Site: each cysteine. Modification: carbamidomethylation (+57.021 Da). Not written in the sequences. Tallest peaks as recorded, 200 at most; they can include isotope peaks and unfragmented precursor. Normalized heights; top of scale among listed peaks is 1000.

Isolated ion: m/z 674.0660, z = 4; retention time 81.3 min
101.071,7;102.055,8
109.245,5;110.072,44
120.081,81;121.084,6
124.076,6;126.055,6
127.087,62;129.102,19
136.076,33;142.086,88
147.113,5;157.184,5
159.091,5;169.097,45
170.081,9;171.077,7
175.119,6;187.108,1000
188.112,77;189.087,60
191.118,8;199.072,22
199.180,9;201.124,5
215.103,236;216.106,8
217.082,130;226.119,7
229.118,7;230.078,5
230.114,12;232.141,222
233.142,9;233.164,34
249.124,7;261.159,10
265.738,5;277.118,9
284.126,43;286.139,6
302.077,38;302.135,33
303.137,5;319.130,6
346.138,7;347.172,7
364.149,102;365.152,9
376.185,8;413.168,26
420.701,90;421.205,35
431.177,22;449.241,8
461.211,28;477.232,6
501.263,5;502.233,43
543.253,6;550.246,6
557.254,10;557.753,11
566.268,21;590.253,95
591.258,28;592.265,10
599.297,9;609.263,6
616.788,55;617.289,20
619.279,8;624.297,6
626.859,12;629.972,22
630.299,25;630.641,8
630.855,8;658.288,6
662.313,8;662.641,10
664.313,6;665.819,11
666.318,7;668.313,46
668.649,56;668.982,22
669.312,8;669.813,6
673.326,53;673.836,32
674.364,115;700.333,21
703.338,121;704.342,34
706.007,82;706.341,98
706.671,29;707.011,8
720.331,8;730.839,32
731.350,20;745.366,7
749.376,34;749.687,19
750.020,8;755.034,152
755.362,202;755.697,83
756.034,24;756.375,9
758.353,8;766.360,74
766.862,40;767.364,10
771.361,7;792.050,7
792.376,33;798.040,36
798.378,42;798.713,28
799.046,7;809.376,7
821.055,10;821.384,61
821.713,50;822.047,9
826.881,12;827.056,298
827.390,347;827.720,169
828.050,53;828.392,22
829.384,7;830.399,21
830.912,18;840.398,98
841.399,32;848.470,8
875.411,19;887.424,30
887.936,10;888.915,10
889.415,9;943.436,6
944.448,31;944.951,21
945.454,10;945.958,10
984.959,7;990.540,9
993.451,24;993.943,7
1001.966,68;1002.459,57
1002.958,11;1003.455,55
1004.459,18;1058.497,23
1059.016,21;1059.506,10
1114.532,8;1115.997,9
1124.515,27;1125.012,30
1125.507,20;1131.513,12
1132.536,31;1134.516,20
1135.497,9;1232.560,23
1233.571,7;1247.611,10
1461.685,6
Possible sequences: {"DVSEFLDNNKADITQYHIENDGR": 0.99}
Modified residues: none
Elemental formula: C114H173N33O43
Calculated mass: 2692.2365 Da
Error: -0.6 ppm
Explained intensity: 81%
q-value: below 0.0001
Protein's organism: Liquorilactobacillus hordei
Observed mass: 2692.235 Da
Order not shown by the fragments: D1-V2, D12-I13
Ions assigned:
187.108 → a2
827.390 → y21^3+ 13C
827.056 → y21^3+
215.103 → b2
232.141 → y2
755.362 → y19^3+ 13C
827.720 → y21^3+ 13C2
755.034 → y19^3+
217.082 → internal SE
703.338 → y6
364.149 → internal SEF
706.341 → y18^3+ 13C
840.398 → y7
590.253 → y5
420.701 → y7^2+
755.697 → y19^3+ 13C2
706.007 → y18^3+
120.081 → imm(F)
188.112 → a2 13C
766.360 → y13^2+
1001.966 → y17^2+
821.384 → b21^3+
189.087 → internal SE-28
1002.459 → y17^2+ 13C
668.649 → y17^3+ 13C
616.788 → y10^2+
828.050 → y21^3+ 13C3
821.713 → b21^3+ 13C
668.313 → y17^3+
110.072 → imm(H)
502.233 → y8^2+
284.126 → b3-18
798.378 → y20^3+ 13C
766.862 → y13^2+ 13C
798.040 → y20^3+
421.205 → y7^2+ 13C
233.164 → internal FL-28
704.342 → y6 13C
302.135 → b3
136.076 → imm(Y)
730.839 → y12^2+
841.399 → y7 13C
944.448 → y16^2+
887.424 → y15^2+
706.671 → y18^3+ 13C2
798.713 → y20^3+ 13C2
461.211 → y4
591.258 → y5 13C
413.168 → b4-18
993.451 → y17-17^2+
756.034 → y19^3+ 13C3
1058.497 → y18^2+
1232.560 → y10
199.072 → internal SE-18
668.982 → y17^3+ 13C2
629.972 → y16^3+
431.177 → b4
830.399 → y14^2+
566.268 → y9^2+
944.951 → y16^2+ 13C
617.289 → y10^2+ 13C
731.350 → b13^2+
230.114 → internal TQ
1131.513 → y9
557.753 → y9-17^2+
1002.958 → y17^2+ 13C2
945.958 → y16^2+ 13C3
592.265 → y5 13C2
767.364 → y13^2+ 13C2
261.159 → internal FL
557.254 → y9-18^2+
945.454 → y16^2+ 13C2
365.152 → internal SEF 13C
277.118 → internal EF
822.047 → b21^3+ 13C2
233.142 → y2 13C
707.011 → y18^3+ 13C3
376.185 → internal FLD
216.106 → b2 13C
102.055 → imm(E)
669.312 → y17^3+ 13C3
347.172 → y3
101.071 → imm(Q)
229.118 → internal LD
799.046 → y20^3+ 13C3
346.138 → internal SEF-18
1233.571 → y10 13C
249.124 → internal EF-28
121.084 → imm(F) 13C
477.232 → internal SEFL
664.313 → b17^3+
175.119 → y1
1461.685 → b13
543.253 → internal YHIE
201.124 → internal LD-28
303.137 → b3 13C
230.078 → internal DN

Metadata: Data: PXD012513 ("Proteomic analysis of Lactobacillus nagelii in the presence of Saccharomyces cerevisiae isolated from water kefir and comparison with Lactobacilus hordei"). Cultures TCA-precipitated, acetone washed, urea lysis with glass-bead disruption, DTT reduction, chloroacetamide alkylation, trypsin digestion, C18 desalting; nanoLC C18 120 min gradient on Q Exactive HF, data-dependent HCD, label-free. Conditions of this sample: organism: Liquorilactobacillus hordei; strain: TMW 1.1822; material: whole culture cells; treatment: none (single culture); time: 10 hour; medium: water kefir medium. Proteins were subjected to digestion with trypsin. Precursors were fragmented using HCD; instrument: Q Exactive HF.